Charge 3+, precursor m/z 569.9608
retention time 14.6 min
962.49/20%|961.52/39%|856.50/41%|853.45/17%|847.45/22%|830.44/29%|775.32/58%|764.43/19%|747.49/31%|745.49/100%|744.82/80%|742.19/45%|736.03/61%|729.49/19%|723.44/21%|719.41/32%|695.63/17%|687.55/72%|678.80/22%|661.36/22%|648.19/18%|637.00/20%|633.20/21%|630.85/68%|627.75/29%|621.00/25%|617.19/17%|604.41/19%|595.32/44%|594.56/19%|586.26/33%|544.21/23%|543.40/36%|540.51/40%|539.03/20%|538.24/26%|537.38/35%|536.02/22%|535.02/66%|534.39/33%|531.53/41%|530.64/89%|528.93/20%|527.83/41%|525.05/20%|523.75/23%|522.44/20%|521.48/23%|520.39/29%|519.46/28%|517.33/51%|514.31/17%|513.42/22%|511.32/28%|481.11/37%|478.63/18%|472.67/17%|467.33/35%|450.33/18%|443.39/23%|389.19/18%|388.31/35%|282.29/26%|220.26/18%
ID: SK(+4.03)DLAEVGEGGGHSQAR(+6.02), 0.99
PTMs: a SILAC label on K2 and a heavy SILAC label on R17
Formula: C62[13C]6H108[2H]4N24O27
Calculated monoisotopic mass: 1706.8581 Da
Matched intensity: 35%
Bond coverage: 11 of 16
Measured neutral mass: 1706.861 Da
Order taken from the database: S1-K2, G8-E9, S14-A16
Peaks accounted for:
962.49/20% "y10 13C"|961.52/39% "y10"|856.50/41% "none"|853.45/17% "none"|847.45/22% "none"|830.44/29% "none"|775.32/58% "y8"|764.43/19% "b16 2+"|747.49/31% "b7"|745.49/100% "none"|744.82/80% "y15 2+"|742.19/45% "none"|736.03/61% "none"|729.49/19% "none"|723.44/21% "none"|719.41/32% "none"|695.63/17% "none"|687.55/72% "y14 2+"|678.80/22% "none"|661.36/22% "y6"|648.19/18% "none"|637.00/20% "none"|633.20/21% "none"|630.85/68% "y13 2+"|627.75/29% "none"|621.00/25% "none"|617.19/17% "none"|604.41/19% "y5"|595.32/44% "y12 2+"|594.56/19% "none"|586.26/33% "none"|544.21/23% "none"|543.40/36% "none"|540.51/40% "none"|539.03/20% "none"|538.24/26% "none"|537.38/35% "none"|536.02/22% "none"|535.02/66% "none"|534.39/33% "none"|531.53/41% "none"|530.64/89% "y11 2+"|528.93/20% "none"|527.83/41% "none"|525.05/20% "none"|523.75/23% "none"|522.44/20% "none"|521.48/23% "none"|520.39/29% "none"|519.46/28% "b5"|517.33/51% "none"|514.31/17% "none"|513.42/22% "none"|511.32/28% "none"|481.11/37% "y10 2+"|478.63/18% "none"|472.67/17% "none"|467.33/35% "y4"|450.33/18% "y4-NH3"|443.39/23% "none"|389.19/18% "none"|388.31/35% "y8 2+"|282.29/26% "none"|220.26/18% "b2"

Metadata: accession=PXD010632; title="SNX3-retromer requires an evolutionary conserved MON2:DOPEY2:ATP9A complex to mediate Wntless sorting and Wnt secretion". Sample source (organism): Homo sapiens. SILAC-labelled (light/medium/heavy) RPE-1 cells lysed in NP40 buffer; GFP nanotrap immunoisolation; pooled beads eluted in LDS buffer; SDS-PAGE separation; LC-MS/MS on LTQ Orbitrap Velos. The digestion used trypsin. Instrument and fragmentation method: LTQ Orbitrap Velos, CID. Fragment masses are of low resolution, good to about 0.5 m/z.